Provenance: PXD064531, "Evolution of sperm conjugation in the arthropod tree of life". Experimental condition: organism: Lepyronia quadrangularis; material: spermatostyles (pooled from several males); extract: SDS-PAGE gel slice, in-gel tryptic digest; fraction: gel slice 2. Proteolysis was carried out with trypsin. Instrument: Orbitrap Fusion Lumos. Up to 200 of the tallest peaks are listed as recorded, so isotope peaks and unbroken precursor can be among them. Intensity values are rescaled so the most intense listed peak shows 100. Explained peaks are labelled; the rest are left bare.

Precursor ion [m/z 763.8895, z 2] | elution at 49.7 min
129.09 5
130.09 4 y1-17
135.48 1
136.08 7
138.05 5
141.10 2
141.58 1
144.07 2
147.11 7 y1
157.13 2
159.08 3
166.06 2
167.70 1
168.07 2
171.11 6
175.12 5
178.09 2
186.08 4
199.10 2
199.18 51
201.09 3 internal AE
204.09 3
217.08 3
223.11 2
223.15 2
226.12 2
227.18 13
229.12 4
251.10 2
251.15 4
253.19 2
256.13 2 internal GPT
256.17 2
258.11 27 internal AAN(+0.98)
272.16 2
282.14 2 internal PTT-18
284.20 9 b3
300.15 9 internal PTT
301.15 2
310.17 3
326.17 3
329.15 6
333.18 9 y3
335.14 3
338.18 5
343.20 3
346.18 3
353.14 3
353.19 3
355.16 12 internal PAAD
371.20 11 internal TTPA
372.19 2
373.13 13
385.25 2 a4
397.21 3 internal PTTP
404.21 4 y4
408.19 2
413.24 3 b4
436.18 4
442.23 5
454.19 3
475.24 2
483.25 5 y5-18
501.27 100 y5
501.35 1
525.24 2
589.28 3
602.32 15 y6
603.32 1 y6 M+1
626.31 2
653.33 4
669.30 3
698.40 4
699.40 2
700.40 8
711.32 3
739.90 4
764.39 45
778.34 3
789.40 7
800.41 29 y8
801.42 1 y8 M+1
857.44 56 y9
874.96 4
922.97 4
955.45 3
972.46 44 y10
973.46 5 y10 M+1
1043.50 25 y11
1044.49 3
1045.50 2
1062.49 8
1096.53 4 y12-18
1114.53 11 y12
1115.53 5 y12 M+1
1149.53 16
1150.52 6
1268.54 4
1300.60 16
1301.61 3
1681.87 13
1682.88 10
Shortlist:
1. VIAEAAN(+0.98)GPTTPAADK: 98%
Molecular formula: C65H107N17O25 | Calculated mass: 1525.7624 Da | Precursor error: +1.3 ppm | Intensity explained: 51% | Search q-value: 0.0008